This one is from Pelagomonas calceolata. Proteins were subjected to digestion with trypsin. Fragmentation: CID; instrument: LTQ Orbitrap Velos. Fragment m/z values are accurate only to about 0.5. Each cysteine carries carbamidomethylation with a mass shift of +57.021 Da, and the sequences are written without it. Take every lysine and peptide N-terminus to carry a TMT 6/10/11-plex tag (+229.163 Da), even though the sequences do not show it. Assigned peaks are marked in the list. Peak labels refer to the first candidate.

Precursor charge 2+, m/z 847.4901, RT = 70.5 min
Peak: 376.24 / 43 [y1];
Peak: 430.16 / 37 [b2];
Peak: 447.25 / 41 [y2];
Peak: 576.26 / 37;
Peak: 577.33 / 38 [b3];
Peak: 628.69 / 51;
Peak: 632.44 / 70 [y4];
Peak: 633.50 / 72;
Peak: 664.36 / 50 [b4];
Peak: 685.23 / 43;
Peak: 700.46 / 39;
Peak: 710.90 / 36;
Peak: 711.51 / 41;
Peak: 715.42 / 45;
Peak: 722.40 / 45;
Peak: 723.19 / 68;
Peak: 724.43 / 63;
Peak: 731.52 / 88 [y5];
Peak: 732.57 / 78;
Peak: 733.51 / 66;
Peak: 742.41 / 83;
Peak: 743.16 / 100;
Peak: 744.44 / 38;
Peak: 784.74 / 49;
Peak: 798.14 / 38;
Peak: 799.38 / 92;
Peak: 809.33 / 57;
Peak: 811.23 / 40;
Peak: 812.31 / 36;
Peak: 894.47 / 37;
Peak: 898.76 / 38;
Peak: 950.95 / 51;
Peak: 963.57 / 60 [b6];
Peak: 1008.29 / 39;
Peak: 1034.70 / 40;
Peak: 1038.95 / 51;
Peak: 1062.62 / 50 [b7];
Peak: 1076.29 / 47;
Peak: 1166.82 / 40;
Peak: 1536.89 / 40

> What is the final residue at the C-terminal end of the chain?
Residue: lysine (K).

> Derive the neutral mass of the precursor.
That works out to 1692.966 Da: (m/z − 1.00728) × 2.

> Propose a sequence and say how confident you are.
EAFSWLVANAK
Estimated confidence: 99%

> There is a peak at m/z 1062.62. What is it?
The m/z 1062.62 peak is b7, meaning the first 7 residues (EAFSWLV), charge 1+.

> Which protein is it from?
Ribosome-binding factor A (PCAL00307_LOCUS17521, A0A7S4A318), residues 117 to 127.

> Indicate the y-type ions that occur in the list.
y1, y2, y4 and y5.

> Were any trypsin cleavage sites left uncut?
No site was missed.